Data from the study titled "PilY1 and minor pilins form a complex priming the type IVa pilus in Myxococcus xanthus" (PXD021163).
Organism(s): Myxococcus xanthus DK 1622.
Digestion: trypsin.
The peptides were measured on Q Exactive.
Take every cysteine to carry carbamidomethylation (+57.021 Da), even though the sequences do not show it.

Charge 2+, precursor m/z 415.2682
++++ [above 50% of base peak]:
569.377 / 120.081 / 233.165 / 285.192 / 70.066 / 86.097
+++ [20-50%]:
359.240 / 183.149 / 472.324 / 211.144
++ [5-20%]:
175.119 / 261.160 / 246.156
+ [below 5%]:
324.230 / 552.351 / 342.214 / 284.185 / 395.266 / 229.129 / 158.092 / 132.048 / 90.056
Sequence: FLPLLAR (almost certain)
Modified residues: none | Elemental formula: C41H68N10O8 | Calculated monoisotopic mass: 828.5222 Da | Mass error: -0.4 ppm | Intensity explained: 99% | Taxon: Myxococcus xanthus
Explained peaks:
- imm(P), 70.066
- imm(L/I), 86.097
- imm(F), 120.081
- y1-NH3, 158.092
- y1, 175.119
- int(LP-CO), 183.149
- int(LP), 211.144
- y2-NH3, 229.129
- a2, 233.165
- y2, 246.156
- b2, 261.160
- y5^2, 285.192
- int(LPL), 324.230
- y3-NH3, 342.214
- y3, 359.240
- int(PLLA), 395.266
- y4, 472.324
- y5-NH3, 552.351
- y5, 569.377